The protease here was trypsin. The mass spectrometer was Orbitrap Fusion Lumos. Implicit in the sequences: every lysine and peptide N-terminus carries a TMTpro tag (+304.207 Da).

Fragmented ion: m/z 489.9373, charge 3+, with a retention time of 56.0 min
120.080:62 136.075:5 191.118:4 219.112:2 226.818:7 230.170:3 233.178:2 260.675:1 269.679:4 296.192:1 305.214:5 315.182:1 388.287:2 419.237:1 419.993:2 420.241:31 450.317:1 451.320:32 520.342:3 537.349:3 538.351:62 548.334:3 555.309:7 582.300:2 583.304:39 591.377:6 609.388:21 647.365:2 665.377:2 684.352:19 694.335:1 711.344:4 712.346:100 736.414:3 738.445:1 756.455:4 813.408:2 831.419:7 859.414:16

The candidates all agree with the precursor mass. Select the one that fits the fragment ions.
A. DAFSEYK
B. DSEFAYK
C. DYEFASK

Choose C, DYEFASK. Match counts for b and y ions: 2 for A, 2 for B and 9 for C.

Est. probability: 99%
Explained peaks: 712.346 [b3], 538.351 [y2], 120.080 [immonium F], 583.304 [b2], 451.320 [y1], 420.241 [b1], 609.388 [y3], 684.352 [a3], 859.414 [b4], 555.309 [a2], 831.419 [a4], 591.377 [y3-H2O], 305.214 [tag ion], 136.075 [immonium Y], 269.679 [y2²⁺], 756.455 [y4], 191.118 [internal-FA-CO], 520.342 [y2-H2O], 219.112 [internal-FA], 296.192 [y3-H2O²⁺], 694.335 [b3-H2O], 260.675 [y2-H2O²⁺], 738.445 [y4-H2O]